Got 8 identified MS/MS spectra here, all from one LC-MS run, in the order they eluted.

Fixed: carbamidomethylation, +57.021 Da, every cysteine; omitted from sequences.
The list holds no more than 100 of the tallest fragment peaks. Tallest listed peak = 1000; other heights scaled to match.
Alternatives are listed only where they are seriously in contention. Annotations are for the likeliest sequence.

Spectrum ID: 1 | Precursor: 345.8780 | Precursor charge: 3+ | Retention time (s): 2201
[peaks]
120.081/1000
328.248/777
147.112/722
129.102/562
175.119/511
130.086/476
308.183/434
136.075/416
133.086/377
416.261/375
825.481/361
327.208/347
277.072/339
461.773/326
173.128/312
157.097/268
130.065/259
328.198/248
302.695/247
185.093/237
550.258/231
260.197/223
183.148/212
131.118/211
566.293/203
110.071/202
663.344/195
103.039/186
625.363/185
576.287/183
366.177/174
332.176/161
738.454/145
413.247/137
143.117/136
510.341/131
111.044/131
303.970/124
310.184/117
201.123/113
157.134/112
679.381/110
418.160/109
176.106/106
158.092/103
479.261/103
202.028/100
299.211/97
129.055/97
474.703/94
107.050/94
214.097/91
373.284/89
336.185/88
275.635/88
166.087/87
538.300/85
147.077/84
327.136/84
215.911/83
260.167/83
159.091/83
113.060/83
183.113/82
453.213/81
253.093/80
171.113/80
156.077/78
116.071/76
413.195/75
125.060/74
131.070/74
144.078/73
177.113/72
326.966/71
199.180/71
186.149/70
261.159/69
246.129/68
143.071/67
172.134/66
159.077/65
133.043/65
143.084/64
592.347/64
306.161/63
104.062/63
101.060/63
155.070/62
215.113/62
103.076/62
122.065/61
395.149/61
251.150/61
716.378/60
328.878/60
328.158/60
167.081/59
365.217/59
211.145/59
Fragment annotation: 110.071 = immonium H, 129.102 = y1-H2O, 130.086 = y1-NH3, 147.112 = y1, 183.148 = a2, 211.145 = b2, 260.197 = y2, 308.183 = y8 3+, 332.176 = b6 2+, 366.177 = int. LDH, 373.284 = y3, 413.247 = y7 2+, 453.213 = int. SLDH, 461.773 = y8 2+, 479.261 = int. LDHL, 510.341 = y4, 625.363 = y5, 663.344 = b6, 738.454 = y6, 825.481 = y7
Call: IPSLDHLIK (confident, 99%)

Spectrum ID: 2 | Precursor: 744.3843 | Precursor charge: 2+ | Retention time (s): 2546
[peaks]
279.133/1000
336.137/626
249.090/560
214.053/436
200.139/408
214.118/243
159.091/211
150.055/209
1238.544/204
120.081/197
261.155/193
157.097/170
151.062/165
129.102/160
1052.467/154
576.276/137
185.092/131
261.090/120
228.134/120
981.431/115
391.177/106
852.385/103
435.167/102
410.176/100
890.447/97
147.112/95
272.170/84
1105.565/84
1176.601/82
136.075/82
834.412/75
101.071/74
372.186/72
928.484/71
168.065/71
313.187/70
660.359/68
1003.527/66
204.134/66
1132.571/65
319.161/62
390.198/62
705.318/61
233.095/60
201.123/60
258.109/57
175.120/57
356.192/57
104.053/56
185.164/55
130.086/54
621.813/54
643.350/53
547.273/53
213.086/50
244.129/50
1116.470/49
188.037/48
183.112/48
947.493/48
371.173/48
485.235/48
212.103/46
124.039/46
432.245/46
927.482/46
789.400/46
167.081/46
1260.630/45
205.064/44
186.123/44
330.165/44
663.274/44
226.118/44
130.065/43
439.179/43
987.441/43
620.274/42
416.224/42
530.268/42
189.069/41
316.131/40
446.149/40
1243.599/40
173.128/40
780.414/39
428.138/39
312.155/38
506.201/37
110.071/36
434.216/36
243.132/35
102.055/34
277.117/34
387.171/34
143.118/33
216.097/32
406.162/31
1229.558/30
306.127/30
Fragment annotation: 101.071 = immonium Q, 102.055 = immonium E, 129.102 = y1-H2O, 130.086 = y1-NH3, 147.112 = y1, 186.123 = y2-H2O, 200.139 = a2, 204.134 = y2, 228.134 = b2, 319.161 = y3, 356.192 = b3, 432.245 = y4, 485.235 = b4, 547.273 = y5, 621.813 = y11-H2O 2+, 660.359 = y6, 789.400 = y7, 890.447 = y8, 1003.527 = y9, 1132.571 = y10, 1243.599 = y11-NH3, 1260.630 = y11
Call: NIQELTELDIDGK (confident, 99%)
Probably mixed in: TM[Oxidation]WAEFEWENK (2+), giving 249.090 = b2, 261.155 = y2, 390.198 = y3, 435.167 = b3, 576.276 = y4, 705.318 = y5, 852.385 = y6, 981.431 = y7, 1052.467 = y8, 1238.544 = y9

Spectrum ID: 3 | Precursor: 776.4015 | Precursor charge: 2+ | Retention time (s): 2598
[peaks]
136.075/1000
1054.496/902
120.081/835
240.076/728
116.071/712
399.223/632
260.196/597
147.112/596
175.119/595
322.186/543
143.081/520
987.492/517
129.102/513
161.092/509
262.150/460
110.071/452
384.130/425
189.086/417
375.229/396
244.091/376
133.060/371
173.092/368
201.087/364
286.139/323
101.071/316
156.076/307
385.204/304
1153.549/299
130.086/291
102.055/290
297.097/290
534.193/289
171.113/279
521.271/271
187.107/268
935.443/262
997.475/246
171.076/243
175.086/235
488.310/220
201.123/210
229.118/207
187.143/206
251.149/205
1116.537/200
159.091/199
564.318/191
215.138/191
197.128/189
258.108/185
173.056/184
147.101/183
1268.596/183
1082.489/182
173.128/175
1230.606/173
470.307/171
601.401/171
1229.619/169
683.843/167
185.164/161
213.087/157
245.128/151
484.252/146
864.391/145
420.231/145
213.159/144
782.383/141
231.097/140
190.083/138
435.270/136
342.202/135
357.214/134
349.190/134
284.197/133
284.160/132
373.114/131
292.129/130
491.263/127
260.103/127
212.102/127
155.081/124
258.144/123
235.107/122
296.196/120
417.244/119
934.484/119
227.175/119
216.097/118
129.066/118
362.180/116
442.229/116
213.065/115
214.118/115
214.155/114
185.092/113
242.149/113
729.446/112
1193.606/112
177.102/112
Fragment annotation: 120.081 = immonium F, 129.102 = y1-H2O, 130.086 = y1-NH3, 147.112 = y1, 171.113 = b2, 284.197 = b3, 349.190 = y3, 399.223 = b4, 420.231 = y4, 491.263 = y5, 782.383 = y8, 997.475 = y11, 1054.496 = y12, 1268.596 = y14
Call: LGIDVGGGTGSFAAAMK (probable, 90%)

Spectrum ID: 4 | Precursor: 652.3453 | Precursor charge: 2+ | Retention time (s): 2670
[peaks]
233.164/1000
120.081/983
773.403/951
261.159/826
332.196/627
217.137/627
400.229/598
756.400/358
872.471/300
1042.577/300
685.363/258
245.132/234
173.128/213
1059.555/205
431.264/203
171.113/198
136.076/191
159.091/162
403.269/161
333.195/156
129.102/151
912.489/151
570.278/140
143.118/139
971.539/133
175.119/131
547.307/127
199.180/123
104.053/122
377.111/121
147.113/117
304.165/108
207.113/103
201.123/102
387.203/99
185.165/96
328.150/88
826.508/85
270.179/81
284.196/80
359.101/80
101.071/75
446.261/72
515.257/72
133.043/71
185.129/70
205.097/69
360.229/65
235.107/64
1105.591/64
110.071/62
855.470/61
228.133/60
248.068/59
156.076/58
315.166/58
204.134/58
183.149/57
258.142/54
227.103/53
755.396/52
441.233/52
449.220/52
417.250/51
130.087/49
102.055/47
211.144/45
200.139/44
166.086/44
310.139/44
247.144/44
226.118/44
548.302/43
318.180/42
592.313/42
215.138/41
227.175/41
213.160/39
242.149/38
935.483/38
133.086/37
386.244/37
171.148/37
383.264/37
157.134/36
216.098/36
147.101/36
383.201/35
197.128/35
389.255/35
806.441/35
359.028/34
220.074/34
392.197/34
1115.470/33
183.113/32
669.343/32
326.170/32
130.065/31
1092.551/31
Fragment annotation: 101.071 = immonium Q, 104.053 = immonium M, 120.081 = immonium F, 175.119 = y1, 217.137 = a2, 228.133 = int. GVA, 242.149 = int. AGI, 245.132 = b2, 304.165 = int. FGV, 318.180 = int. IFG, 326.170 = int. IDP, 383.201 = y3-NH3, 392.197 = b3, 400.229 = y3, 417.250 = int. IFGV, 449.220 = b4, 515.257 = y4, 685.363 = y6, 756.400 = y7, 855.470 = y8, 912.489 = y9, 1059.555 = y10
Call: MIFGVAGIDPQR (confident, 99%)

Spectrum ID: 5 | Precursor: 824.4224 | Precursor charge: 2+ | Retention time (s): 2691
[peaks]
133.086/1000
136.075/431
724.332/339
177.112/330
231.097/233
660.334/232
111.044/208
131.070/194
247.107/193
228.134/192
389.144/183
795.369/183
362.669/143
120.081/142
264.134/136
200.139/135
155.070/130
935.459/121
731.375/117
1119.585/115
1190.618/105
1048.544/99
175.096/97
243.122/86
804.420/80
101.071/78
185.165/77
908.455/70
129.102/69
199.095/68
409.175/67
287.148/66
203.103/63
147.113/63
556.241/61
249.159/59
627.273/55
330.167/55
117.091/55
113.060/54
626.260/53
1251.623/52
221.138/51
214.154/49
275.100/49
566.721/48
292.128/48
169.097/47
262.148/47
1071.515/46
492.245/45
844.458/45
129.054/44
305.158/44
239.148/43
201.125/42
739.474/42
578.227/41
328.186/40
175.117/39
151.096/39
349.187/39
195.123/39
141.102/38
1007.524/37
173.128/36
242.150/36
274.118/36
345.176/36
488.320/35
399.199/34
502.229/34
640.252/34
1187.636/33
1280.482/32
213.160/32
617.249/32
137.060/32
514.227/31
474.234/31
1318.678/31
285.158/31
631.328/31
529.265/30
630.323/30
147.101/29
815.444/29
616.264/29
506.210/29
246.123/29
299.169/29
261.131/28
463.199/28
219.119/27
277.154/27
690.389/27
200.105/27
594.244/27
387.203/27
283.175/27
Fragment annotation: 101.071 = immonium Q, 175.117 = y1, 203.103 = a2, 231.097 = b2, 262.148 = y2, 330.167 = b3, 488.320 = y4, 529.265 = b5, 804.420 = y7, 935.459 = y8, 1048.544 = y9, 1119.585 = y10, 1190.618 = y11, 1318.678 = y12
Call: TEVQAALMNSDLLSR (probable, 90%)

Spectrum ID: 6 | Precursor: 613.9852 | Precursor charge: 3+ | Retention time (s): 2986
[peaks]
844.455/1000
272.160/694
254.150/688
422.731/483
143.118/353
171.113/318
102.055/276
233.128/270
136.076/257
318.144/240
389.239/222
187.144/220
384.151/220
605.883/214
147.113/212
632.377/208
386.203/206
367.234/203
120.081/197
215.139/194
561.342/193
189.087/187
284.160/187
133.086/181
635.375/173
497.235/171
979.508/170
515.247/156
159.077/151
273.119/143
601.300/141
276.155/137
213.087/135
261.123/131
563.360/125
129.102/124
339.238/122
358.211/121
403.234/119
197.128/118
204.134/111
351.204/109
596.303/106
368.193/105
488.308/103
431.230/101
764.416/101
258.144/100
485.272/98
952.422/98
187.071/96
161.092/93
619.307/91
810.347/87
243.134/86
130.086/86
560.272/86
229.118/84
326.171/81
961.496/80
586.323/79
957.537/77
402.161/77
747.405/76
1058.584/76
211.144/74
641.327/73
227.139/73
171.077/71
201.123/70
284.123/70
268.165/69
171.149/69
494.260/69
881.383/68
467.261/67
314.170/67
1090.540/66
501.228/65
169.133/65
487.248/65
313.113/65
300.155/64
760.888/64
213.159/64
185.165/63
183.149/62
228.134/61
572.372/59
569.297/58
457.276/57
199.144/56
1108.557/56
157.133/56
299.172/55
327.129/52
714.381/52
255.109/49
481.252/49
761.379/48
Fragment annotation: 102.055 = immonium E, 120.081 = immonium F, 129.102 = y1-H2O, 130.086 = y1-NH3, 136.076 = immonium Y, 147.113 = y1, 161.092 = a2, 171.077 = b2-H2O, 189.087 = b2, 258.144 = y2-H2O, 276.155 = y2, 284.160 = b3-H2O, 300.155 = int. GLE, 318.144 = int. PYG, 389.239 = y3, 431.230 = int. IPYG, 481.252 = y9-H2O 2+, 488.308 = y4, 560.272 = int. PYGLE, 601.300 = b6-H2O, 619.307 = b6, 635.375 = y5, 714.381 = b7-H2O, 760.888 = y14-H2O 2+, 761.379 = y14-NH3 2+, 764.416 = y6, 961.496 = y9-H2O, 979.508 = y9, 1090.540 = y10-H2O, 1108.557 = y10
Call: TSIPYGLEGGTEFVLEK (confident, 99%)
Probably mixed in: GITLPDAPIFGK (2+), giving 171.113 = b2, 204.134 = y2, 272.160 = b3, 351.204 = y3, 561.342 = y5, 632.377 = y6, 747.405 = y7, 844.455 = y8, 957.537 = y9, 1058.584 = y10

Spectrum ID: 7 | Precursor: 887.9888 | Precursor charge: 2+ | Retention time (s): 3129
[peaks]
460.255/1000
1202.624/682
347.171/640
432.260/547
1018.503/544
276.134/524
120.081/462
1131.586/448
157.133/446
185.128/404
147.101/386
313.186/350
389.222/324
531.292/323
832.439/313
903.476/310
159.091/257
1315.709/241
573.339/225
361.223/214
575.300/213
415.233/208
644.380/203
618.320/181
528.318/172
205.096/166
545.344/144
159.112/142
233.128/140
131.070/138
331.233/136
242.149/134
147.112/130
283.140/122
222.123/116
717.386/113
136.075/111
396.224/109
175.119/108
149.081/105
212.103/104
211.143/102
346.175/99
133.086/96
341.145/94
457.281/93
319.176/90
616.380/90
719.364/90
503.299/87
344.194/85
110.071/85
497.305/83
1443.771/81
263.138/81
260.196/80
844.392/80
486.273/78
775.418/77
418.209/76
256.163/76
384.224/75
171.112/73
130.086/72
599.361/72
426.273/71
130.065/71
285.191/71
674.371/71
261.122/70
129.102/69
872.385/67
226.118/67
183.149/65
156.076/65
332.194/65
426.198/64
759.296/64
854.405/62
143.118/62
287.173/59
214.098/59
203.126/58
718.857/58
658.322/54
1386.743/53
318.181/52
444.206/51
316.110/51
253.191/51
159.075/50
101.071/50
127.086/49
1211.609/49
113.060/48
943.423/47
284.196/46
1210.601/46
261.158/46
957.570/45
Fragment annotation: 120.081 = immonium F, 129.102 = y1-H2O, 130.086 = y1-NH3, 147.112 = y1, 157.133 = a2, 159.075 = int. GT, 185.128 = b2, 205.096 = int. FG, 242.149 = int. GAI, 256.163 = int. AIA, 260.196 = y2, 261.158 = int. IF, 276.134 = int. FGA, 313.186 = int. GAIA, 318.181 = int. IFG, 331.233 = y3, 332.194 = b3, 361.223 = a4, 389.222 = b4, 432.260 = a5, 460.255 = b5, 545.344 = a6, 573.339 = b6, 575.300 = y5, 616.380 = a7, 644.380 = b7, 674.371 = y6, 775.418 = y7, 832.439 = y8, 903.476 = y9, 1018.503 = y10, 1131.586 = y11, 1202.624 = y12, 1386.743 = y14, 1443.771 = y15
Call: AIFGAIAIDAGTVDEAIK (probable, 90%)

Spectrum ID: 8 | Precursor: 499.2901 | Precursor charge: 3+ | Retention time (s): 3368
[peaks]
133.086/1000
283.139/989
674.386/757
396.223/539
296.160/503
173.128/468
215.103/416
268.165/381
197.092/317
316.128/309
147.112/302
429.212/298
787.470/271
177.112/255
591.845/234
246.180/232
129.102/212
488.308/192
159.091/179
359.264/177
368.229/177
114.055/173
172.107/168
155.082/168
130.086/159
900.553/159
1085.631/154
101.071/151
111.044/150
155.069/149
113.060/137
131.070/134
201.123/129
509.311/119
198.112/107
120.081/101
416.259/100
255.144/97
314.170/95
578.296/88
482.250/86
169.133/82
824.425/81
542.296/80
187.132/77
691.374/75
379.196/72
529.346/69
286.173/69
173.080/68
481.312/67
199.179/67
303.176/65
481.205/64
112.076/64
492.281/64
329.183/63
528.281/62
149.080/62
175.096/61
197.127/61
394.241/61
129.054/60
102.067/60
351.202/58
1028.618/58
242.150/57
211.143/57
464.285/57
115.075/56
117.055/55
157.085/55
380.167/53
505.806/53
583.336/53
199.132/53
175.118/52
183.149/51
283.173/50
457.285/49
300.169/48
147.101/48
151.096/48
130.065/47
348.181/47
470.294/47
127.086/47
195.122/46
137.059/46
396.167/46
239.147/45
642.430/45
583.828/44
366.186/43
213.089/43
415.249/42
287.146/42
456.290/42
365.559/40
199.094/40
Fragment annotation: 101.071 = immonium Q, 114.055 = b1, 129.102 = y1-H2O, 130.086 = y1-NH3, 147.112 = y1, 159.091 = immonium W, 197.092 = b2-H2O, 215.103 = b2, 246.180 = y2, 283.139 = int. PGQ, 286.173 = a3, 296.160 = b3-H2O, 314.170 = b3, 329.183 = y5-NH3 2+, 359.264 = y3, 394.241 = y6 2+, 396.223 = int. PGQL, 429.212 = int. IWE, 470.294 = y4-H2O, 488.308 = y4, 505.806 = y8-H2O 2+, 509.311 = int. PGQLI, 528.281 = int. WEIV, 542.296 = int. LIWE, 578.296 = b6-H2O, 583.336 = y10-NH3 2+, 591.845 = y10 2+, 674.386 = y5, 691.374 = b7-H2O, 787.470 = y6, 900.553 = y7, 1028.618 = y8, 1085.631 = y9
Call: [Acetyl]-ATVPGQLIWEIVK (confident, 99%)

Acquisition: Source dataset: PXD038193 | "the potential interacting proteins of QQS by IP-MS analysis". Sample organism: Arabidopsis thaliana. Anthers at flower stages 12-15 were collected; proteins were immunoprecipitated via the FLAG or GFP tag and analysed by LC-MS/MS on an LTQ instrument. Proteolytic enzyme: trypsin. Fragmentation by HCD; spectra measured on LTQ.